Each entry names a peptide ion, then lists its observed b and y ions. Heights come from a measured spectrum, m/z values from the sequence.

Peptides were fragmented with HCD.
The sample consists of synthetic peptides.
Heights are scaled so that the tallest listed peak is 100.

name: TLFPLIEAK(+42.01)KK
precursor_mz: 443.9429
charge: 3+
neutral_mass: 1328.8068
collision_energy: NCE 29
Mz: [968.61,871.56,758.48,645.39,614.89,558.34,516.35,484.81,445.31,436.28,379.74,362.21,275.21,215.14,147.11]
relInt: [7,25,35,26,2,69,11,100,4,10,3,2,4,28,4]
assignment: ["y8","y7","y6","y5","y10^2","y9^2","y4","y8^2","y3","y7^2","y6^2","b3","y2","b2","y1"]

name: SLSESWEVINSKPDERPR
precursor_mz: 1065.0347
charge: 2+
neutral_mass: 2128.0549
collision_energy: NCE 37
Mz: [1572.75,1310.72,1211.65,1098.57,1021.52,984.52,964.98,921.46,918.42,856.94,819.35,813.42,769.40,690.31,655.86,557.32,504.23,428.27,417.20,288.16,272.17,201.12,175.12]
relInt: [12,5,17,14,7,10,7,7,7,14,10,12,31,7,21,100,7,26,7,17,52,31,14]
assignment: ["b14","y11","y10","y9","y17^2","y8","y16^2","y15^2","b8","y14^2","b7","y13^2","y6","b6","y11^2","y4","b5","y3","b4","b3","y2","b2","y1"]

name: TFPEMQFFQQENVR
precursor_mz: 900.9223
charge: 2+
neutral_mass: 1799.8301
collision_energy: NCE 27
Mz: [1552.72,1455.67,1326.63,1195.59,1067.53,920.46,850.40,776.86,773.39,663.82,645.33,517.27,475.22,388.23,274.19,249.12,175.12]
relInt: [14,3,14,15,22,19,4,100,11,3,7,5,2,4,1,4,4]
assignment: ["y12","y11","y10","y9","y8","y7","y13^2","y12^2","y6","y10^2","y5","y4","b4","y3","y2","b2","y1"]

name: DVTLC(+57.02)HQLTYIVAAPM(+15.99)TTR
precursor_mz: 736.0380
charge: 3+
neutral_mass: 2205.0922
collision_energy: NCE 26
Mz: [1443.73,1344.66,1231.58,1138.59,1068.51,996.51,975.53,967.47,862.45,854.38,763.38,722.37,692.34,672.83,621.30,616.29,534.76,431.73,346.67,316.15,311.15,215.10,175.12]
relInt: [3,29,46,5,25,8,15,15,58,8,100,13,57,38,88,31,8,8,8,3,26,3,4]
assignment: ["b12","b11","b10","y10","b9","y17^2","y9","b8","y8","b7","y7","b12^2","y6","b11^2","y5","b10^2","b9^2","y8^2","y6^2","b3","y5^2","b2","y1"]

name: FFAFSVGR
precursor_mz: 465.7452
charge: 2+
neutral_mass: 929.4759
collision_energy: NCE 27
Mz: [783.41,636.35,565.31,418.24,392.21,366.18,331.21,295.14,232.14,175.12]
relInt: [12,100,33,19,1,11,3,33,2,2]
assignment: ["y7","y6","y5","y4","y7^2","b3","y3","b2","y2","y1"]

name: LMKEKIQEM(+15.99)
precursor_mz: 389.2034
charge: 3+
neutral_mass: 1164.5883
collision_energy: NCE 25
Mz: [921.47,793.38,743.45,664.33,630.36,526.76,502.27,500.78,461.24,436.26,423.15,373.23,372.23,315.69,295.10,245.13,166.05]
relInt: [8,30,5,8,20,100,12,55,43,20,5,2,10,5,10,22,67]
assignment: ["y7","y6","b6","y5","b5","y8^2","b4","b8^2","y7^2","b7^2","y3","b3","b6^2","b5^2","y2","b2","y1"]

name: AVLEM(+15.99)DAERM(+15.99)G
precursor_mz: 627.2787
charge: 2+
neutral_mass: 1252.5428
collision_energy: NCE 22
Mz: [1083.44,1031.48,970.36,875.38,841.32,746.34,694.28,675.30,591.76,589.76,579.26,560.27,542.23,516.24,508.22,485.68,421.16,413.24,379.18,284.20,223.07,171.11]
relInt: [31,10,40,7,33,3,17,5,5,22,8,6,100,6,9,13,4,9,14,16,7,23]
assignment: ["y9","b9","y8","b8","y7","b7","y6","b6","y10^2","b10^2","y5","b5","y9^2","b9^2","y4","y8^2","y7^2","b4","y3","b3","y2","b2"]

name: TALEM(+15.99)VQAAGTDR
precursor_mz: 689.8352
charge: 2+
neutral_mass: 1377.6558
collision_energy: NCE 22
Mz: [1206.58,1204.55,1093.49,1089.52,988.48,964.45,931.46,860.42,817.42,789.38,718.35,661.32,639.31,603.79,590.29,562.25,547.25,519.25,482.73,448.22,415.22,391.19,290.15,286.18,175.12,173.09]
relInt: [6,2,24,2,2,31,14,13,34,18,69,33,7,100,60,19,25,47,7,62,25,9,10,26,7,27]
assignment: ["y11","b12","y10","b11","b10","y9","b9","b8","y8","b7","y7","b6","y12^2","y11^2","y6","b5","y10^2","y5","y9^2","y4","b4","y3","y2","b3","y1","b2"]

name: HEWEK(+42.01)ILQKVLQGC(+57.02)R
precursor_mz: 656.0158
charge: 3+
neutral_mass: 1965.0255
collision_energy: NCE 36
Mz: [1384.81,1101.62,988.54,978.50,865.42,860.48,850.47,752.34,732.38,692.91,633.31,582.23,520.23,430.74,392.17,376.67,267.11,175.12]
relInt: [9,55,55,28,62,79,10,60,80,10,100,8,29,7,25,12,50,11]
assignment: ["y11","y9","y8","b7","b6","y7","y13^2","b5","y6","y11^2","y5","b4","y4","y7^2","y3","b5^2","b2","y1"]

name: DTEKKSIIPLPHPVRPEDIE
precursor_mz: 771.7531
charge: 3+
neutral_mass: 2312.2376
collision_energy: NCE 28
Mz: [1398.74,1188.60,1125.65,1091.55,1083.60,1012.57,984.57,954.49,920.52,915.51,856.47,812.96,802.43,756.41,699.87,689.35,680.39,651.35,611.86,602.31,594.80,563.33,546.28,506.79,477.75,474.22,458.26,346.12,261.14,217.08,148.06]
relInt: [3,21,18,11,3,4,4,100,26,16,28,5,5,14,33,5,36,3,9,12,50,13,7,9,4,3,2,5,2,5,8]
assignment: ["y12","y10","b10","y9","b19^2","b9","y17^2","y8","y16^2","b8","y15^2","y14^2","b7","y13^2","y12^2","b6","b12^2","y11^2","b11^2","b5","y10^2","b10^2","y9^2","b9^2","y8^2","b4","b8^2","b3","y2","b2","y1"]

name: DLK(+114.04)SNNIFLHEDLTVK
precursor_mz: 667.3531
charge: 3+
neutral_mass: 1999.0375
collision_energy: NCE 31
Mz: [1214.68,1101.59,954.53,899.46,886.47,841.44,827.42,786.37,770.87,765.40,721.89,713.36,704.38,672.33,664.86,607.84,580.31,575.34,558.29,551.30,477.77,471.26,460.31,421.22,393.69,347.23,246.18,229.12,147.11]
relInt: [4,31,26,4,45,41,3,6,3,100,17,6,23,6,8,6,2,10,6,11,5,46,11,21,2,8,11,12,26]
assignment: ["y10","y9","y8","b7","y14^2","y7","b13^2","b6","b12^2","y13^2","y12^2","b11^2","y6","b5","y11^2","y10^2","b9^2","y5","b4","y9^2","y8^2","b3","y4","y7^2","b6^2","y3","y2","b2","y1"]

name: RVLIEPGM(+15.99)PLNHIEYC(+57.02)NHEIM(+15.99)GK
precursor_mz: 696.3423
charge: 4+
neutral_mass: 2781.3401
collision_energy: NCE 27
Mz: [1296.53,1086.49,935.93,912.50,887.41,879.42,860.41,830.86,808.43,773.84,773.71,765.46,743.91,730.69,730.36,724.66,705.31,673.30,648.77,624.29,611.39,593.30,584.25,561.82,554.25,482.34,464.25,456.75,383.23,369.26,365.68,354.72,351.17,204.13]
relInt: [5,6,100,32,5,5,6,27,13,13,6,52,5,5,6,50,16,10,3,58,82,5,11,3,6,18,10,23,11,6,8,3,3,3]
assignment: ["y10","y18^2","y15^2","b8","y14^2","b22^3","b21^3","y13^2","b14^2","y12^2","b19^3","b7","b13^2","b18^3","y6","y18^3","y11^2","y16^3","y10^2","y15^3","b5","y5","y9^2","b10^2","y13^3","b4","y4","b8^2","b7^2","b3","y6^2","b6^2","y3","y2"]